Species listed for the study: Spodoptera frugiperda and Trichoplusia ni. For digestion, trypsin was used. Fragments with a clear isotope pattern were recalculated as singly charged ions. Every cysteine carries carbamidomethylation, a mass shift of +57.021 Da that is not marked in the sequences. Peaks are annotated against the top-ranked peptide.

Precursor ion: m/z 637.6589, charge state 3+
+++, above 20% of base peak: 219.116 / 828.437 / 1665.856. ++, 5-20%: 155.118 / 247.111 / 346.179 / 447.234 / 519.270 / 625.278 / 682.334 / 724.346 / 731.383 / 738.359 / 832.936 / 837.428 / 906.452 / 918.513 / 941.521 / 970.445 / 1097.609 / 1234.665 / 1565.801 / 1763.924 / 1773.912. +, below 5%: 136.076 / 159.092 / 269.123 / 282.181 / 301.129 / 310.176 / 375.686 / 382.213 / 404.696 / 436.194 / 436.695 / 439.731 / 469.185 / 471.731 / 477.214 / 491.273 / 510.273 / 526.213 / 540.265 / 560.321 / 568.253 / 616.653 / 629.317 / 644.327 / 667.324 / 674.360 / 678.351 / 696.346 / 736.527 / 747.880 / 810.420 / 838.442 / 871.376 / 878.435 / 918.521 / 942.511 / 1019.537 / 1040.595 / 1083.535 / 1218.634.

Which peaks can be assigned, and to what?
310.18 -> y2 +YK; 447.23 -> y3 +H; 560.32 -> y4 +L; 674.36 -> y5 +N; 731.38 -> y6 +G; 828.44 -> y7 +P; 941.52 -> y8 +I; 1040.60 -> y9 +V; 1097.61 -> y10 +G; 1234.67 -> y11 +H; 747.88 -> y13^2 +ME; 1565.80 -> y14 +A; 832.94 -> y15^2 +V; 1763.92 -> y16 +V; 247.11 -> b2 +M[Oxidation]V; 346.18 -> b3 +V; 871.38 -> b8; 436.19 -> b8^2; 970.45 -> b9 +V; 1083.54 -> b10 +I; 282.18 -> b3-64; 906.45 -> b9-64; 1019.54 -> b10-64; 667.32 -> b13-18^2; 219.12 -> a2; 269.12 -> internal PGN; 301.13 -> internal HY; 469.19 -> internal AMEH; 519.27 -> internal PGNLH; 682.33 -> internal PGNLHY; 136.08 -> Y immonium; 436.70 -> b8^2 M+1

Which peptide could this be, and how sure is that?
M[Oxidation]VVAMEHGVIPGNLHYK - 99%